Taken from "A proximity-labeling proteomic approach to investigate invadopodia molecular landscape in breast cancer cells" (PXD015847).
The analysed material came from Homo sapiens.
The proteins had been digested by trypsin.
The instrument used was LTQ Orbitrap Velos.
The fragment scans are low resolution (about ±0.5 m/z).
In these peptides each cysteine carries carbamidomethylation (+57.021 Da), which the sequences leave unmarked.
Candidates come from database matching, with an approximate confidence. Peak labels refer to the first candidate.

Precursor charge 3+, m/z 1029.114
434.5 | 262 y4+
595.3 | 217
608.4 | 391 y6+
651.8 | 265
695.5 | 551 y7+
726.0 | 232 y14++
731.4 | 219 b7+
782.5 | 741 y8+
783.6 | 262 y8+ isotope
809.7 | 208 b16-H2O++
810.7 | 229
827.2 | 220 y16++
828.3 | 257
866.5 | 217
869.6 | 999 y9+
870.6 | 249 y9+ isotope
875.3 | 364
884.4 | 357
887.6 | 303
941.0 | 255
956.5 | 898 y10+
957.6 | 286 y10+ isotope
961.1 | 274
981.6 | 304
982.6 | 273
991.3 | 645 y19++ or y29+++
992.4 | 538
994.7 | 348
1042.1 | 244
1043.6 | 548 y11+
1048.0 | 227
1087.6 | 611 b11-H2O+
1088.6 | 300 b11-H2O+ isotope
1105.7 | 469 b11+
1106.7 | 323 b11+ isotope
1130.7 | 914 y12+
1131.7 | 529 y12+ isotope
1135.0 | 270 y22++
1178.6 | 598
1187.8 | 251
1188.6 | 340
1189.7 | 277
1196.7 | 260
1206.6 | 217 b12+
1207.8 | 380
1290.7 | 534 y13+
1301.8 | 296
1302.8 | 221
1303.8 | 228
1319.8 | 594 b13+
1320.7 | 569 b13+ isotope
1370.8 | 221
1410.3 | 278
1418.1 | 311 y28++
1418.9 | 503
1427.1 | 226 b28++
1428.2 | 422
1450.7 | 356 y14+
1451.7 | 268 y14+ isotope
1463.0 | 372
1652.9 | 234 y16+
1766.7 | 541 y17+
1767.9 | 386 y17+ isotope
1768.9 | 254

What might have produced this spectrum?
NHSSASFSSSITINTTCCSSSSSSSSSLSK (confidence 0.99)

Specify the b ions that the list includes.
b7, b11, b12, b13 and b28.